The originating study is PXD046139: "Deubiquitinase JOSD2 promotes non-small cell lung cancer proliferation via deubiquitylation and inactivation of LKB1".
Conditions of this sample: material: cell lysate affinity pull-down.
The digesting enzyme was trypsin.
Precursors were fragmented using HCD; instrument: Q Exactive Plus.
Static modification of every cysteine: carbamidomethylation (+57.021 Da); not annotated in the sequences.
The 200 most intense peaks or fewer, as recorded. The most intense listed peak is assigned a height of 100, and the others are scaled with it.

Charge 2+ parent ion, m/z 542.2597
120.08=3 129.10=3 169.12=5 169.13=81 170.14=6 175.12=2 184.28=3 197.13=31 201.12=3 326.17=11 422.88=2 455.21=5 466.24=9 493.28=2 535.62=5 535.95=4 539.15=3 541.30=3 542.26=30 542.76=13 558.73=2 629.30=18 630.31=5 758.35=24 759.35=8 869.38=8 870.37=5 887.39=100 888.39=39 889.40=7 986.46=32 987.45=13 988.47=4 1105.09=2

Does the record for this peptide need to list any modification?
Modifications to report: none.

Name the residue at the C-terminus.
Arginine (R)

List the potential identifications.
PVEEYSFGR, 99%

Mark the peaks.
y7+ (887.39) | a2+ (169.13) | y7+ isotope (888.39) | y8+ (986.46) | b2+ (197.13) | parent++ (542.26) | y6+ (758.35) | y5+ (629.30) | parent++ isotope (542.76) | b3+ (326.17) | y4+ (466.24) | y6+ isotope (759.35) | y7-H2O+ (869.38) | y7+ 2nd isotope (889.40) | a2+ isotope (170.14) | b4+ (455.21) | y5+ isotope (630.31) | Imm-F (120.08) | y1+ (175.12)

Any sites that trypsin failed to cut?
It has none.

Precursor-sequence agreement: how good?
Since the calculated m/z is 542.2589, the error works out to +1.5 ppm.